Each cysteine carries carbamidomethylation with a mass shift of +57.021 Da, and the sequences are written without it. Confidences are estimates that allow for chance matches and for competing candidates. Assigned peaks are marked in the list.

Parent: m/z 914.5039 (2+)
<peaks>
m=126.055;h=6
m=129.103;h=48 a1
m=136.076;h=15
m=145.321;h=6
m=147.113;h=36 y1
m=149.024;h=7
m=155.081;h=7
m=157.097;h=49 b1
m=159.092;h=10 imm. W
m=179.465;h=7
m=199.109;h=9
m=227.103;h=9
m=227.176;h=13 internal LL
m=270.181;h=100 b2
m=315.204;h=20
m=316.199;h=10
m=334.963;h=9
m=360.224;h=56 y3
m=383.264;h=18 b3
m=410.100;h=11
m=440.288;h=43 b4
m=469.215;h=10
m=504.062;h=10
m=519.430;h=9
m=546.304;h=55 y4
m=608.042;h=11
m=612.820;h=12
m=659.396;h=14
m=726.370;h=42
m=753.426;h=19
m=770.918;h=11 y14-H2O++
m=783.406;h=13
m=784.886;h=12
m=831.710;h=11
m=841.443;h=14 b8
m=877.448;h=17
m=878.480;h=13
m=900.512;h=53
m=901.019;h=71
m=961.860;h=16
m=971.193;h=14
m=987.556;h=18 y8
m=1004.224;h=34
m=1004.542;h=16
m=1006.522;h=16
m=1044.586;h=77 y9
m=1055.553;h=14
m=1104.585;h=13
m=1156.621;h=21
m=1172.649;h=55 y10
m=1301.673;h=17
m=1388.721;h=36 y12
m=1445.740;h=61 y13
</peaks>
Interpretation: (carb)-ILLGSEQGSLQLWNVK 99%
Monoisotopic mass: 1826.9890 Da
Error: +2.3 ppm
Intensity explained: 54%
Neutral mass: 1826.993 Da
Order not shown by the fragments: S5-E6, S9-L12, N14-V15

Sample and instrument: Origin (species): Homo sapiens. Digestion protease: trypsin. The fragments were produced by HCD.